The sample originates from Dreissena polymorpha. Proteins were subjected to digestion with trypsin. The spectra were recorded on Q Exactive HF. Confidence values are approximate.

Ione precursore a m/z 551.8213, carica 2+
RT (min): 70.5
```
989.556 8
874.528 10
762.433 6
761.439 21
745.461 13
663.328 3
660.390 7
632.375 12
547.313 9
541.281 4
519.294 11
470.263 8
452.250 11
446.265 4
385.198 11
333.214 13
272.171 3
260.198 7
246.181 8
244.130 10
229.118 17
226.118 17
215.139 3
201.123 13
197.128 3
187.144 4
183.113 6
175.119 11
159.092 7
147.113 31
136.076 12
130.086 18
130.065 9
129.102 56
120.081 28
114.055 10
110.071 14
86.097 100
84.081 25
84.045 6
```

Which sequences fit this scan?
1) IDITITDALK (prob. 0.99)

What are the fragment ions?
immonium L/I = 86.097 | y1-H2O = 129.102 | y1 = 147.113 | immonium K-NH3 = 84.081 | y7 = 761.439 | y1-NH3 = 130.086 | b2 = 229.118 | a2 = 201.123 | y8 = 874.528 | y5 = 547.313 | y9 = 989.556 | y2 = 260.198 | y6 = 660.390 | y4 = 446.265 | IT-CO internal = 187.144 | IT internal = 215.139 | IT-H2O internal = 197.128

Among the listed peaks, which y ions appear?
y1, y2, y4, y5, y6, y7, y8 and y9.

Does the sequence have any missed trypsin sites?
None.

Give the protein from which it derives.
threonine--tRNA ligase (DPMN_048285, A0A9D4DAY6), residues 518 to 527.

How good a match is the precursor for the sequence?
With a calculated m/z of 551.8213, the error comes to -0.1 ppm.